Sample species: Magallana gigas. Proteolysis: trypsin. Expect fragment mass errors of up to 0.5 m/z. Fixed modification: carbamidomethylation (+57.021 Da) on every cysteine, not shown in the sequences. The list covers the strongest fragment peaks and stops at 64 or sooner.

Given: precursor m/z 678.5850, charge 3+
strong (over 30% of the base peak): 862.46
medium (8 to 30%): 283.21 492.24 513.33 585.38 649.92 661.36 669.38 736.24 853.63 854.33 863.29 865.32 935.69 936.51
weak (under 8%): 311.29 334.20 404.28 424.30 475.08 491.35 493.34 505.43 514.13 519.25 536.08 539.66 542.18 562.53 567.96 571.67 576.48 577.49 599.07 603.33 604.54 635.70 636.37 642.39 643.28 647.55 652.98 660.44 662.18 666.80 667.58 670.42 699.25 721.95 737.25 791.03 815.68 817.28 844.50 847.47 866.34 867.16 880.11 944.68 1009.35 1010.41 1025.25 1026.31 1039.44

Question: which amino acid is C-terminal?
K, that is, lysine.

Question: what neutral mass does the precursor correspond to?
Subtract 1.00728 from the m/z and multiply the result by 3: 2032.733 Da.

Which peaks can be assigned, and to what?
{"y3 +QEK": 404.28, "y4 +D": 519.25, "y6 +GC": 736.24, "y7 +E": 865.32, "y8 +C": 1025.25, "y8^2": 513.33, "y14^2": 862.46, "b8": 1009.35, "b9^2 +C": 585.38, "b10^2 +E": 649.92, "b11-18^2": 669.38, "a2": 283.21, "y6 13C": 737.25, "y7 13C": 866.34, "b8 13C": 1010.41, "y8 13C": 1026.31}

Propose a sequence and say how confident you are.
1) YFGSHCQECEGCDQEK, 0.99

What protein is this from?
Integrin beta (A0A8W8M579), residues 369 to 384; the same sequence is also encoded elsewhere (other genes: 2).